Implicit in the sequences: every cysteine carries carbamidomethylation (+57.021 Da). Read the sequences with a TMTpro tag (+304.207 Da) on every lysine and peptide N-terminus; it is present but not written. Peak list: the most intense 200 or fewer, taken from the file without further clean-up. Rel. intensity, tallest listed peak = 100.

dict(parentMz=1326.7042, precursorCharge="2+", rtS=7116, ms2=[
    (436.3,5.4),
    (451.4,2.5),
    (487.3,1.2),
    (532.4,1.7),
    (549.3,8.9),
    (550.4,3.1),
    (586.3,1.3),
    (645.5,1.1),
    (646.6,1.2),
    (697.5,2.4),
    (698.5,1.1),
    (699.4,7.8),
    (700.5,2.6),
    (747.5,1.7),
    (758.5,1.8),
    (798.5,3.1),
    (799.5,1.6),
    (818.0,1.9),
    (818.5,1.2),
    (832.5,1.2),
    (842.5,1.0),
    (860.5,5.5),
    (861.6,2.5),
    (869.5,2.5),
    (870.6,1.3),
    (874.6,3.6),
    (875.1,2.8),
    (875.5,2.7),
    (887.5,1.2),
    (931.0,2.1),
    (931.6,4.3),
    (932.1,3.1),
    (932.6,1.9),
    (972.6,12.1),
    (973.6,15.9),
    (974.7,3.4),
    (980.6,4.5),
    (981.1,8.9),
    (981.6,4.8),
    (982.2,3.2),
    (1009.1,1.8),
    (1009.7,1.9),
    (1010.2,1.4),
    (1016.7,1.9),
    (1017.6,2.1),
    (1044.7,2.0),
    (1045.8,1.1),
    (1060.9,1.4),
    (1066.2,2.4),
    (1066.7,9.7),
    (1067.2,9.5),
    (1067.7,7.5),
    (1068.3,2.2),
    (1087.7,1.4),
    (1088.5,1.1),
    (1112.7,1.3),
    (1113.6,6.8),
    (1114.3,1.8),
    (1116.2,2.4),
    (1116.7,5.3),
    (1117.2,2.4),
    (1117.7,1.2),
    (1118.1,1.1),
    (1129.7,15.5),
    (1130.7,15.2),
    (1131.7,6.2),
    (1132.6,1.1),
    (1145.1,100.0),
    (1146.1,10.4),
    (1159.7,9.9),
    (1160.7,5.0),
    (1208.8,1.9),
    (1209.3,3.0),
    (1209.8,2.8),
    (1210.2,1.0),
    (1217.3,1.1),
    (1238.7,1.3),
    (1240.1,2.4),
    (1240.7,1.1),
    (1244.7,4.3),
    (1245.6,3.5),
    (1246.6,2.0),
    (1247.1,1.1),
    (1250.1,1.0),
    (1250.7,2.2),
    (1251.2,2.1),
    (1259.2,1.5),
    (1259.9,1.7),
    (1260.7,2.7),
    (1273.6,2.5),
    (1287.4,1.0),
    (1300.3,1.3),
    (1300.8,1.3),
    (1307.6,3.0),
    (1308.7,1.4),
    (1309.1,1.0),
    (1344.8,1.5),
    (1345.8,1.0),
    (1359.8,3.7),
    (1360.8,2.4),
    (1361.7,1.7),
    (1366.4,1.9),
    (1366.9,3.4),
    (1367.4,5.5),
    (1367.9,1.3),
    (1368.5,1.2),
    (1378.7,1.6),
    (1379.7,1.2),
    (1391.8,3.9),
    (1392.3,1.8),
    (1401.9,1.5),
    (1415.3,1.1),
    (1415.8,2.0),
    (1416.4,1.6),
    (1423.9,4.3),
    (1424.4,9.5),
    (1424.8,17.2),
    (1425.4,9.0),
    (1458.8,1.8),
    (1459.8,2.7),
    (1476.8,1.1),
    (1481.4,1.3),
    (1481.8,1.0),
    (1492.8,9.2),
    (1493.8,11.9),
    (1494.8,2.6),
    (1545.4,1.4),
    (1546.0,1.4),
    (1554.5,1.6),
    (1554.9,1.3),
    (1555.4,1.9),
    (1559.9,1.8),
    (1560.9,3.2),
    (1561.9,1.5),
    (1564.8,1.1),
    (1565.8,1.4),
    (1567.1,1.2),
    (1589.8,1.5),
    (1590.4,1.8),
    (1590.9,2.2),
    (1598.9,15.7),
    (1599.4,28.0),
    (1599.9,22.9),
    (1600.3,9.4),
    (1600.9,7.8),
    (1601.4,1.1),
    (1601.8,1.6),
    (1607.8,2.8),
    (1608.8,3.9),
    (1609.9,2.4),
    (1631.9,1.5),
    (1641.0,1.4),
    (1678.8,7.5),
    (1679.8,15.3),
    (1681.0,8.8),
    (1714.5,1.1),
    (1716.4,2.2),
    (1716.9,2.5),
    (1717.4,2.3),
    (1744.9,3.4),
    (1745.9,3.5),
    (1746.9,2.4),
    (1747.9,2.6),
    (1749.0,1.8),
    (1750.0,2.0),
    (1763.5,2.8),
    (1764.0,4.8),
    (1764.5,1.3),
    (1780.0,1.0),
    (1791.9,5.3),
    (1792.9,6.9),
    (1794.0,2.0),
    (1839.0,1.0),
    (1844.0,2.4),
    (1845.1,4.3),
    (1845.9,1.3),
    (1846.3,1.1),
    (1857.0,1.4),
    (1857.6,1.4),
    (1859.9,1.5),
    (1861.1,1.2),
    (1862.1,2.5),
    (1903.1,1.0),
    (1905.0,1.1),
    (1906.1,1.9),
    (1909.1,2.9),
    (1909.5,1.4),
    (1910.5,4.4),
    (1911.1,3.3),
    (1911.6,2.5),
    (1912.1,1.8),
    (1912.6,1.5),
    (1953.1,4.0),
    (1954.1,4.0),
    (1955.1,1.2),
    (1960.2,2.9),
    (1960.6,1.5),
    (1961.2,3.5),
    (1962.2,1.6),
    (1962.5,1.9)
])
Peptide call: MLPTIIADNAGYDSADLVAQLR selected as M+1
Est. probability: 0.75
Not ruled out: MLPTIIADN[Deamidated]AGYDSADLVAQLR [0.10]
A deamidated peptide is hard to tell from a heavier isotope of the unmodified one.
Precursor neutral mass: 2651.394 Da (M+1 peak)
Fragment annotation (first sequence):
* 436.3 = b1+
* 549.3 = b2+
* 550.4 = b2+ isotope
* 699.4 = y6+
* 700.5 = y6+ isotope
* 860.5 = b5+
* 861.6 = b5+ isotope
* 972.6 = y9+
* 973.6 = b6+
* 974.7 = b6+ isotope
* 1159.7 = b8+
* 1160.7 = b8+ isotope
* 1250.7 = y11+
* 1307.6 = y12+
* 1308.7 = y12+ isotope
* 1492.8 = y14+
* 1607.8 = y15+
* 1678.8 = y16+
* 1679.8 = b13+
* 1681.0 = b13+ isotope
* 1791.9 = y17+
* 1792.9 = y17+ isotope

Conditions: The sample was sourced from Macaca mulatta. Conditions of this sample: run type: fraction series; material: seminal fluid; mixed conditions: pre-THC, moderate THC, heavy THC and post-discontinuation samples plus pooled reference. Enzyme used for proteolysis: trypsin. The spectra were recorded on Orbitrap Fusion. Fragment m/z values are accurate only to about 0.5.